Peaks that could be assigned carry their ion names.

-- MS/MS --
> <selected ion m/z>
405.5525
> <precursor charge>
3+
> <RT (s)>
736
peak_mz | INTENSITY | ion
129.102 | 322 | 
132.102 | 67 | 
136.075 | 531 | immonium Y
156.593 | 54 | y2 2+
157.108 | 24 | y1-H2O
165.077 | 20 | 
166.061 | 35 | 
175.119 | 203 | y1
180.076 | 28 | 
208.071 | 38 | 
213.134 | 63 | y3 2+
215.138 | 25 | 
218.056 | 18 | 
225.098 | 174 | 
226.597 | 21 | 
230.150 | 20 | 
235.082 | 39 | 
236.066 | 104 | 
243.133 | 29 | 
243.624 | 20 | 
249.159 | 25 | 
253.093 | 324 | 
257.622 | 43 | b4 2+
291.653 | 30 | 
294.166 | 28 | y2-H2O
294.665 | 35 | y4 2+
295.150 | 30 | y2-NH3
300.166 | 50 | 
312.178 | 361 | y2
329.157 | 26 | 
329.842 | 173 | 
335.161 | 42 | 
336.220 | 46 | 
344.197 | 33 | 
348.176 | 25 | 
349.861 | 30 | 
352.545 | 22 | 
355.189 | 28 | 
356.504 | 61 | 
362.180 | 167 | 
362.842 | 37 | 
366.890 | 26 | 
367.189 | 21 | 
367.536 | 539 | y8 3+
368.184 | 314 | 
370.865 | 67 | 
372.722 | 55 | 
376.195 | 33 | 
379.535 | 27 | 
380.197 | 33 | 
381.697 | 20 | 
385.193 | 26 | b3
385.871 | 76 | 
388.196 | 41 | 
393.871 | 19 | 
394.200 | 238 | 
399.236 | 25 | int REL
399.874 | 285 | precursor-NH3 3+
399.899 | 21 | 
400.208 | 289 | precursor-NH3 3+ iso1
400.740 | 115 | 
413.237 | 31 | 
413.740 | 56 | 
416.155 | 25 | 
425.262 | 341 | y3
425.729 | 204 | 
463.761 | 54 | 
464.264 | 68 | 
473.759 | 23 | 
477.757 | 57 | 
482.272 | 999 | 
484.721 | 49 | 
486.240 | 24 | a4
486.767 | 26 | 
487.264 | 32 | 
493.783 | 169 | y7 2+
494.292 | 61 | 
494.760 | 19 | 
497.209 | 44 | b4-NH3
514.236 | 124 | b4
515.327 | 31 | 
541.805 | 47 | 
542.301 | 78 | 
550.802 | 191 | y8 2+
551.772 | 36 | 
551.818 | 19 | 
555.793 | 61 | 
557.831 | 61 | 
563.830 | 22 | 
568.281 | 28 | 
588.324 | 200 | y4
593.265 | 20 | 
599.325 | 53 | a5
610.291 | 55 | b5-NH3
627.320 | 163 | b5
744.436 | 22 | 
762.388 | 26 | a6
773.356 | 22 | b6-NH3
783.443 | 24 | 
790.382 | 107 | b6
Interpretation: NNRELYIHR (prob. 0.99)
Mods: none; Precursor mass error: +3.3 ppm; Share of listed intensity explained: 43%; Bond coverage: 8 of 8; Protein: Eukaryotic initiation factor 4A-III (EIF4A3, P38919); Protein positions: 356-364; Residues the ladder does not order: none

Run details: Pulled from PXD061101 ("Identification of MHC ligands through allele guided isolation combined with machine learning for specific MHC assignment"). The specimen is from Homo sapiens. Conditions of this sample: strain: LP-1; material: cell line MHC class I immunopeptides; extract: 20% acetonitrile C18 elution. Keep in mind that nobody digested this sample with a protease before measuring it. The peptide ions were fragmented by HCD; the mass spectrometer was Q Exactive.